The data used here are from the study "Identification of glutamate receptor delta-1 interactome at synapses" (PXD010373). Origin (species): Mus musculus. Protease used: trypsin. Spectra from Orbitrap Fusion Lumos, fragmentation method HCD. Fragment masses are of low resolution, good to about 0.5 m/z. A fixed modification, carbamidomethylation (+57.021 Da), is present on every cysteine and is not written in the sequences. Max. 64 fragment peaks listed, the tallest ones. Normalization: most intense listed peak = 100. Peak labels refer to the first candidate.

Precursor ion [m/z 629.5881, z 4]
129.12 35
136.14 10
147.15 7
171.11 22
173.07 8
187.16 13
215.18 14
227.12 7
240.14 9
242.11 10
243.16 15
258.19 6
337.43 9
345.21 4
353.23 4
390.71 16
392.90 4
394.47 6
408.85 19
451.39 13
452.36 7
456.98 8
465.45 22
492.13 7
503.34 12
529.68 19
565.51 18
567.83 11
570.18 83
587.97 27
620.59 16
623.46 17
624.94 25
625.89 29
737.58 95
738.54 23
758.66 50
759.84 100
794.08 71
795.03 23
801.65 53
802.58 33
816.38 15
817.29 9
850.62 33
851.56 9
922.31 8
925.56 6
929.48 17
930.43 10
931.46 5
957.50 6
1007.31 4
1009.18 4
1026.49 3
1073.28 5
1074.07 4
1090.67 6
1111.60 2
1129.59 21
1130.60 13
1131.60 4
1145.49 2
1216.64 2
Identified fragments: 129.12 (y1-18) | 147.15 (y1) | 215.18 (a2) | 243.16 (b2) | 258.19 (y2-18) | 337.43 (y6^2) | 353.23 (b3-18) | 408.85 (b7^2) | 465.45 (b8^2) | 492.13 (y13^3) | 503.34 (y4) | 529.68 (y14^3) | 565.51 (b10^2 or y10^2) | 737.58 (y13^2) | 758.66 (y20^3) | 794.08 (y14^2) | 801.65 (y21^3) | 816.38 (b7) | 817.29 (b7+i) | 850.62 (y15^2) | 929.48 (b8) | 930.43 (b8+i) | 957.50 (b17^2) | 1007.31 (b18^2) | 1073.28 (y19^2) | 1129.59 (y10 or b10)
Best hit: IEKEGMQLISEKPETEAVVKEK
Certainty: 99%
Other contenders: n/a
Mods: none | Precursor mass error: -0.7 ppm | Bonds covered: 10 of 21 | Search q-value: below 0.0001 | Source protein: Spectrin beta chain, non-erythrocytic 1 (Sptbn1, Q62261) | Protein's organism: Mus musculus